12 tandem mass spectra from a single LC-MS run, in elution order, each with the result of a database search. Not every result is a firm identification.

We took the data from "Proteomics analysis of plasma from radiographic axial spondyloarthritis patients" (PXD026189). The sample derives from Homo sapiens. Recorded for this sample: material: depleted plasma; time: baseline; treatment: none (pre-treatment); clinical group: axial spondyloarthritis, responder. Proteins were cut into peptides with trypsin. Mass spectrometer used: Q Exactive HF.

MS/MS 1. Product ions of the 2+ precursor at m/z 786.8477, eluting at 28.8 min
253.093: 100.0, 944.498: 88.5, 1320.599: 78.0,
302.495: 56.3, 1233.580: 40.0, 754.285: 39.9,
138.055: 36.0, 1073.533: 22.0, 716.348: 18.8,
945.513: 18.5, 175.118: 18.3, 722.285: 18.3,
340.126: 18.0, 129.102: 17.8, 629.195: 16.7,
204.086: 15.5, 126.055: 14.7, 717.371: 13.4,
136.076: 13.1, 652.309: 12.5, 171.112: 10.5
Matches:
1. N[Deamidated]HSC[Carbamidomethyl]EPC[Carbamidomethyl]QTLAVR (90%)
Formula: C62H101N21O23S2
Explained intensity: 59%
Assigned peaks: int AV 171.112 | y(1)+ 175.118 | b(2)+ 253.093 | b(3)+ 340.126 | b(5)+ 629.195 | y(8)+ 944.498 | y(9)+ 1073.533 | y(10)+ 1233.580 | y(11)+ 1320.599

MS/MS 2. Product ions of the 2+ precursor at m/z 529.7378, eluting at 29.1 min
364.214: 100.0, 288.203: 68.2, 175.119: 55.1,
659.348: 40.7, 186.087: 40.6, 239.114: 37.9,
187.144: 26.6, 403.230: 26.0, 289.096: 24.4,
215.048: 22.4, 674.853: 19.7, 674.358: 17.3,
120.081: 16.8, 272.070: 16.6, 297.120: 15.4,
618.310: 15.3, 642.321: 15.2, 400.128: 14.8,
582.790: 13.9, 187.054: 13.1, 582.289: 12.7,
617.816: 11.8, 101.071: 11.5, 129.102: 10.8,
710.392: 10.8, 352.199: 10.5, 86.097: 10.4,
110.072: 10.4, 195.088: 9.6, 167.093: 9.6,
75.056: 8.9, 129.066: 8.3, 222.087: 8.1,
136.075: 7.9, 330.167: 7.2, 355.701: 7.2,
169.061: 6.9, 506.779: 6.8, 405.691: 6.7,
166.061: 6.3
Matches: unidentified

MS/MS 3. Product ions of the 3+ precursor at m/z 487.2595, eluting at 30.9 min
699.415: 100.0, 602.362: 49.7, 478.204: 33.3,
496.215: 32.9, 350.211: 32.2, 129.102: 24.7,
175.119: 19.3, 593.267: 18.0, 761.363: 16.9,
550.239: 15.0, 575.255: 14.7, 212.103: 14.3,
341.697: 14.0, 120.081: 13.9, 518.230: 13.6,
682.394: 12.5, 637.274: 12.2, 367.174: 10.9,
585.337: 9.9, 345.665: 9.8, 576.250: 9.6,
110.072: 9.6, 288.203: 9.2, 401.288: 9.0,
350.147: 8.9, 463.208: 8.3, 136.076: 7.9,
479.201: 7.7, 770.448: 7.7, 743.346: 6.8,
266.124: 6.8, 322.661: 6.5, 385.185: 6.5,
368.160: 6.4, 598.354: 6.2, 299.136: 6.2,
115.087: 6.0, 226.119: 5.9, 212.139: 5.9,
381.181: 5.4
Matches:
1. QTHQ[Deamidated]PPAPNSLIR (90%)
2. Q[Deamidated]THQPPAPNSLIR (10%)
These differ only in where the modification sits.
Formula: C63H102N20O20
Explained intensity: 74%
Assigned peaks under the best match: Imm-H 110.072 | y(1)+ 175.119 | b(2)-H2O+ 212.103 | y(2)+ 288.203 | int PNS 299.136 | y(6)-NH3++ 341.697 | b(6)++ 345.665 | b(3)-NH3+ 350.147 | y(6)++ 350.211 | b(3)+ 367.174 | int THQ[Deamidated] 368.160 | b(7)++ 381.181 | y(3)+ 401.288 | b(4)-H2O+ 478.204 | b(4)+ 496.215 | b(5)-H2O+ 575.255 | y(5)-NH3+ 585.337 | b(5)+ 593.267 | y(5)+ 602.362 | y(6)-NH3+ 682.394 | y(6)+ 699.415 | b(7)-H2O+ 743.346 | b(7)+ 761.363 | y(7)+ 770.448

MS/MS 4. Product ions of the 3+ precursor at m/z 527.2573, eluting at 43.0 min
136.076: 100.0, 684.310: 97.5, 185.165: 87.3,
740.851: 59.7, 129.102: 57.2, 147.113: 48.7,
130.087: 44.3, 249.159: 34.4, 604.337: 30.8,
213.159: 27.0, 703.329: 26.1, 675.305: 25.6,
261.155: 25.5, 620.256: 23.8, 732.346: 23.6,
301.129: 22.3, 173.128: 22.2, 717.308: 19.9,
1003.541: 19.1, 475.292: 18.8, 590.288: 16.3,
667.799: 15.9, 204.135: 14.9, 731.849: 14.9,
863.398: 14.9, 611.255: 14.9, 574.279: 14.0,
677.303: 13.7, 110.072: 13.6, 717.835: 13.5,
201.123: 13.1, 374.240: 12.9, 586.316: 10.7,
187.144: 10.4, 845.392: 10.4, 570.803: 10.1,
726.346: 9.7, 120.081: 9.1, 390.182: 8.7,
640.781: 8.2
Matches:
1. VLSLAQEQVGGSPEK plus a calcium ion in place of two protons (+37.947 Da), site not determined (40%)
Assigned peaks: y(1)-H2O+ 129.102 | y(1)-NH3+ 130.087 | y(1)+ 147.113 | int LS-CO 173.128 | a(2)+ 185.165 | int LS 201.123 | b(2)+ 213.159 | y(6)+ 574.279 | y(13)-H2O++ 675.305 | y(13)++ 684.310 | y(14)-H2O++ 731.849 | y(14)-NH3++ 732.346 | y(14)++ 740.851

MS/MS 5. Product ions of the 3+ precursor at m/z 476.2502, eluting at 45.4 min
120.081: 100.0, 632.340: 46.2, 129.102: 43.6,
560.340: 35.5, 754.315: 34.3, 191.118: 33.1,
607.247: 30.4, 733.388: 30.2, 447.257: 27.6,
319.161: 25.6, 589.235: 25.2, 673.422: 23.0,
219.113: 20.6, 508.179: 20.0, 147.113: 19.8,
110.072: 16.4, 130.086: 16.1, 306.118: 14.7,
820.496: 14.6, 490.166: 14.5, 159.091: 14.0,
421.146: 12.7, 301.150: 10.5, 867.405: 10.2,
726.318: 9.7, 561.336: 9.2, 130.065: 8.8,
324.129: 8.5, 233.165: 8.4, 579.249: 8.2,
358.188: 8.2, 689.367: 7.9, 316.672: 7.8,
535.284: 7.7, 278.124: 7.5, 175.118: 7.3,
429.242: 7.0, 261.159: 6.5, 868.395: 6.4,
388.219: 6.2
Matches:
1. KDIM[Oxidation]HPEDKGLK (30%)
Assigned peaks: Imm-H 110.072 | y(1)-H2O+ 129.102 | y(1)-NH3+ 130.086 | y(1)+ 147.113 | y(5)+ 560.340 | b(7)+ 867.405

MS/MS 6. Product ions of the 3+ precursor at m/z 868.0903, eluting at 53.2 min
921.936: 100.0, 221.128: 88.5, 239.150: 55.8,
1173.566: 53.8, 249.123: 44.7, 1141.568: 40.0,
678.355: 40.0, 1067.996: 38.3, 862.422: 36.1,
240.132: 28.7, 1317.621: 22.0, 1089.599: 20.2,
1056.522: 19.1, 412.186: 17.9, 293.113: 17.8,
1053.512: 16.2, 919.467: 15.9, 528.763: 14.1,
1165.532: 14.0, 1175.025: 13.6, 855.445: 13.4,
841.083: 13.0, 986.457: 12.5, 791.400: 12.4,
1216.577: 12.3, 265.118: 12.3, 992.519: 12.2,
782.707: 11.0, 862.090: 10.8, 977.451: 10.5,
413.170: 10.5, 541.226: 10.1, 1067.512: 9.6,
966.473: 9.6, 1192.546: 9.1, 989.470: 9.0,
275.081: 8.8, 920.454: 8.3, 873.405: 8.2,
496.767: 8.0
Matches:
1. QKPDGVFQEDAPVIHQEM[Oxidation]IGGLR plus a sodium ion in place of a proton (+21.982 Da), site not determined (40%)
Assigned peaks: b(2)-H2O+ 239.150 | b(2)-NH3+ 240.132 | y(9)-CH4SO++ 496.767 | y(9)++ 528.763 | y(21)+++ 782.707 | y(7)+ 791.400 | p-H2O+++ 862.090 | p-NH3+++ 862.422 | y(8)+ 919.467 | y(17)++ 989.470 | y(9)-CH4SO+ 992.519 | y(9)+ 1056.522 | y(19)++ 1067.512 | y(21)++ 1173.566

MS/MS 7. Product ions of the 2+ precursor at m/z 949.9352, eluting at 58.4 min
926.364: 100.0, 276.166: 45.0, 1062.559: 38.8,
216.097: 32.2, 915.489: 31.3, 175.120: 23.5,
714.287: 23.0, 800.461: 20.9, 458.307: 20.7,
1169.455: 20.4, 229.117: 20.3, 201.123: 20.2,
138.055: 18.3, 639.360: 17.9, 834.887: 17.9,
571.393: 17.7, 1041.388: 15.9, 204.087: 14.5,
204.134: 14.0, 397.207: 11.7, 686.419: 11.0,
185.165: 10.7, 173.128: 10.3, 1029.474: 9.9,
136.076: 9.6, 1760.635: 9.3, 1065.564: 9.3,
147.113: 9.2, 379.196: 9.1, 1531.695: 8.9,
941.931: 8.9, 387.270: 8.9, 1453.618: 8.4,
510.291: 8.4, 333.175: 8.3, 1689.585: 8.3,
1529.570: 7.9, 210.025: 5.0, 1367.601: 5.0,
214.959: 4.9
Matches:
1. TEHGSEM[Dioxidation]LFFGNAIEGK (40%)
Assigned peaks: y(1)+ 147.113 | y(2)+ 204.134 | y(3)+ 333.175 | y(15)++ 834.887 | b(13)+ 1453.618 | y(14)+ 1531.695

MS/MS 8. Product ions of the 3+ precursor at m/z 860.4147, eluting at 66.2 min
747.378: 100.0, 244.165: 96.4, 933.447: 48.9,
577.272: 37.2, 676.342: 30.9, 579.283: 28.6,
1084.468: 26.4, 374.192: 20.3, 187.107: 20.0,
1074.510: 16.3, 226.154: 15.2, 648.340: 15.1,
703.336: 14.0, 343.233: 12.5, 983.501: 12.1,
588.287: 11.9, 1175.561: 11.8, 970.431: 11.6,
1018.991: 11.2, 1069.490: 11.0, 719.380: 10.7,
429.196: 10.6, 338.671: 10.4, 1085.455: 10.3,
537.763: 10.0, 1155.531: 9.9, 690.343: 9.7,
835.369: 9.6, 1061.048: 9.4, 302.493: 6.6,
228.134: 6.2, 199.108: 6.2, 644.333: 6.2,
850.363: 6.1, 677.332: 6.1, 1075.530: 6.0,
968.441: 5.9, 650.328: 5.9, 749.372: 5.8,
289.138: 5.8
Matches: no confident match

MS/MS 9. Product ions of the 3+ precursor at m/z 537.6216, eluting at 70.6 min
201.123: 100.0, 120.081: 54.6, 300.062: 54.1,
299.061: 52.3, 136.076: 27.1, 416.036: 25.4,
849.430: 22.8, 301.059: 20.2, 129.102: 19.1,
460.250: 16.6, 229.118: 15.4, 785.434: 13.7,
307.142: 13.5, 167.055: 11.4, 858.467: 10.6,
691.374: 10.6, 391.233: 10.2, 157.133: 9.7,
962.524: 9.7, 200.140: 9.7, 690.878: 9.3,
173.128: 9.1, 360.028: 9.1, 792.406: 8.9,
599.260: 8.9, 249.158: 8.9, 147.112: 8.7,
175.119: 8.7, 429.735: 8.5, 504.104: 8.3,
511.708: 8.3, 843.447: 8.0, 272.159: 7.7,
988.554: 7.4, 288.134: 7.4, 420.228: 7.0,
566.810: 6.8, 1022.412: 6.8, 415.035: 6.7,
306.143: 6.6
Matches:
1. DIFTGLIGPM[Oxidation]KIC[Carbamidomethyl]K selected as M+2 (95%)
Formula: C72H121N17O20S2
Explained intensity: 48%
Assigned peaks: Imm-F 120.081 | y(1)-H2O+ 129.102 | y(1)+ 147.112 | a(2)+ 201.123 | b(2)+ 229.118 | int TGL 272.159 | int FTG-H2O 288.134 | int FTG 306.143 | y(2)+ 307.142 | y(3)+ 420.228 | y(10)++ 566.810 | y(12)++ 690.878 | y(12)++ isotope 691.374 | y(7)-CH4SO+ 785.434 | y(6)+ 792.406 | y(7)+ 849.430 | y(8)+ 962.524

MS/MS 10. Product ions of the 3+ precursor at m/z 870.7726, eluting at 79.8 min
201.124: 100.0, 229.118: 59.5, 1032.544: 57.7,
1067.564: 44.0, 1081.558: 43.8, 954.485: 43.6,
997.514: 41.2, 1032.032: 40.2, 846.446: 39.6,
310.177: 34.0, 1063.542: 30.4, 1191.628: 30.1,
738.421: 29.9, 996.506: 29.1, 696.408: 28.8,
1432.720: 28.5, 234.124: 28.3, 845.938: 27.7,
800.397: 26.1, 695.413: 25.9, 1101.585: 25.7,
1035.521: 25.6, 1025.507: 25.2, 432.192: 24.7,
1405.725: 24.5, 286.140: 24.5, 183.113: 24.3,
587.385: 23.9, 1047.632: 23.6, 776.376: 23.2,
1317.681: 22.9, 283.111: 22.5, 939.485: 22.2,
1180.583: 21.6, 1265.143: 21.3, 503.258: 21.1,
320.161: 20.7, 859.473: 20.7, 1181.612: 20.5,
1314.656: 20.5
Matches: unknown

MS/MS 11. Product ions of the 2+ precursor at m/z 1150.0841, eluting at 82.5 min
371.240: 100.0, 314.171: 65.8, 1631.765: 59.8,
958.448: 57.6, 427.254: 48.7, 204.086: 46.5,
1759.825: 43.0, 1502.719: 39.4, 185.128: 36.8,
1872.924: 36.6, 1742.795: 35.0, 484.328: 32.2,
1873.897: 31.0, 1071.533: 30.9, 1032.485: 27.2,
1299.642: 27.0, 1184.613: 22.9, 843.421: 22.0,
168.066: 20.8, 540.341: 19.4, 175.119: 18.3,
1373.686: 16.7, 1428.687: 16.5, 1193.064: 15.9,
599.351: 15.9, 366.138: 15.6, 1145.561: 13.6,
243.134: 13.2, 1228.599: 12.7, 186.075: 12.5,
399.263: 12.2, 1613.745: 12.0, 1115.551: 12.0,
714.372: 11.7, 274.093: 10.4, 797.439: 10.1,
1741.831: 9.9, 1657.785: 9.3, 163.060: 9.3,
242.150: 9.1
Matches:
1. LTMNPNWTVRSDSELEIPVP selected as M+1 (40%)
2. LENNFDDIKHTTLGERGALR (10%)
The fragments do not clearly separate these candidates.
Assigned peaks under the best match: b(8)+ 958.448 | b(13)+ 1502.719 | b(14)-H2O+ 1613.745 | b(14)+ 1631.765 | b(16)+ 1873.897

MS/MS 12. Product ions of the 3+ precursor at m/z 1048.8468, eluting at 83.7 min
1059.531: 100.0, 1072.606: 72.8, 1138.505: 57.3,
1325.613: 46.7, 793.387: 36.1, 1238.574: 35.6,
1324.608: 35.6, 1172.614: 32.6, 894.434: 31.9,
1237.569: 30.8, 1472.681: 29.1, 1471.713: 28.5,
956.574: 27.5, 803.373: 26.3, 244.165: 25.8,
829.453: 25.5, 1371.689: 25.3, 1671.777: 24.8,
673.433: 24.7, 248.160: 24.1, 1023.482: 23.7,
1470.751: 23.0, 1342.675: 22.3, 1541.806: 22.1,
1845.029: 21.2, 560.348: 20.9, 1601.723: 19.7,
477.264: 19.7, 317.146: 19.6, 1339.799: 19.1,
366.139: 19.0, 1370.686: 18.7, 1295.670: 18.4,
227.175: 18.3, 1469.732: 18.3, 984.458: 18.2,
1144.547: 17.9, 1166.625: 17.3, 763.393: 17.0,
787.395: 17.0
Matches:
1. VITEN[Deamidated]VIVDC[Carbamidomethyl]SHIQFLEMYGEM[Oxidation]LAVSK selected as M+2 (15%)
2. VITENVIVDC[Carbamidomethyl]SHIQFLEM[Oxidation]YGEMLAVSK selected as M+3 (10%)
3. VITENVIVDC[Carbamidomethyl]SHIQFLEMYGEM[Oxidation]LAVSK selected as M+3 (5%)
4. VITENVIVDC[Carbamidomethyl]SHIQ[Deamidated]FLEMYGEM[Oxidation]LAVSK selected as M+2 (5%)
Assigned peaks under the best match: b(10)+ 1144.547 | y(13)-CH4SO+ 1469.732